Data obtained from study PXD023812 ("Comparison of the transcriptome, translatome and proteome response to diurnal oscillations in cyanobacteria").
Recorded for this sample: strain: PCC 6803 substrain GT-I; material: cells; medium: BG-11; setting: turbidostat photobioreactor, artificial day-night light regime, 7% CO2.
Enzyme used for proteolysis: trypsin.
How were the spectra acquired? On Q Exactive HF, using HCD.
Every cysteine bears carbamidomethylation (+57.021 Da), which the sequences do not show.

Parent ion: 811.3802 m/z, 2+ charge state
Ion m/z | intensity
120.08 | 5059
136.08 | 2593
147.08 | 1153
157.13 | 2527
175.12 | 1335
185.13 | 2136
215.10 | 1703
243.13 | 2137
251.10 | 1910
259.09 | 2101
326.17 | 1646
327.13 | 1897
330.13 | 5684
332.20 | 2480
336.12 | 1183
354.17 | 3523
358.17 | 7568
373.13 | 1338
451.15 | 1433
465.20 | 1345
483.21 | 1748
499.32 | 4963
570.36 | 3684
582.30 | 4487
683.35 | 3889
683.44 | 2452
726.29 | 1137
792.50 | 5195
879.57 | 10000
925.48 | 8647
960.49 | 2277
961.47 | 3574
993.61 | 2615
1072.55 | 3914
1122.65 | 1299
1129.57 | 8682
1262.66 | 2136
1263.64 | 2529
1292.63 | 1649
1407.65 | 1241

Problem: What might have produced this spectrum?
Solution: VN[Deamidated]DYGFIETPYFR [firm]

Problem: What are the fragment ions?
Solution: 120.08 -> imm(F), 136.08 -> imm(Y), 175.12 -> y1, 215.10 -> b2, 330.13 -> b3, 336.12 -> int DYG, 451.15 -> int N[Deamidated]DYG, 582.30 -> y4, 683.35 -> y5, 925.48 -> y7, 1072.55 -> y8, 1129.57 -> y9, 1292.63 -> y10, 1407.65 -> y11

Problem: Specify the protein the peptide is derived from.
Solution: DNA-directed RNA polymerase subunit beta (rpoB, P77965), residues 435 to 447.

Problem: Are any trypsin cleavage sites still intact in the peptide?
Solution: No missed sites.